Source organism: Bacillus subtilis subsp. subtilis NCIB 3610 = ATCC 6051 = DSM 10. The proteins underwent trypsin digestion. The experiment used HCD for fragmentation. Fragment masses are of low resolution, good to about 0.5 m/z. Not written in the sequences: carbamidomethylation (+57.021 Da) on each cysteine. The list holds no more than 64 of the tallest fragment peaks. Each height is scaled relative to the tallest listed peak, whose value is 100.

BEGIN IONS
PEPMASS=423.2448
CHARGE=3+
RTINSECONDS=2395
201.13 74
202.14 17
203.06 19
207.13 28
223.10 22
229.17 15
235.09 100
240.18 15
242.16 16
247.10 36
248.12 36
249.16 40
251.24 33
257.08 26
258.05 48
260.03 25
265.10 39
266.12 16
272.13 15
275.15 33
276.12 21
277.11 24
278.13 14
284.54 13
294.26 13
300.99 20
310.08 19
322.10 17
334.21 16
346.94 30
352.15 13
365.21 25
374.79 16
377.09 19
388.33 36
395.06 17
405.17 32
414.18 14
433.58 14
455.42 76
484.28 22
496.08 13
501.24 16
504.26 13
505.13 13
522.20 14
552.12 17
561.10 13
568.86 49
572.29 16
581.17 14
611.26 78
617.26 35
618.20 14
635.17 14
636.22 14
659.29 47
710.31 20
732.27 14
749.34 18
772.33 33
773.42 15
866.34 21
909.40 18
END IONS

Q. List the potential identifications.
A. MNIHISALIQK
Posterior probability: 99%

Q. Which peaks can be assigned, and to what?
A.
mz,ion
251.24,y4(2+)
257.08,y2-H2O
275.15,y2
388.33,y3
455.42,y8(2+)
484.28,y4-NH3
496.08,b4
501.24,y4
568.86,y10(2+)
572.29,y5
659.29,y6
772.33,y7
773.42,y7 iso1
909.40,y8

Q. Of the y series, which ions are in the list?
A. y2, y3, y4, y5, y6, y7, y8 and y10.

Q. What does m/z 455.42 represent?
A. m/z 455.42, ion y8(2+), the last 8 residues (HISALIQK), charge 2+.

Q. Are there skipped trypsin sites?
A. No site was missed.

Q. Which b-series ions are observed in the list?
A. b4.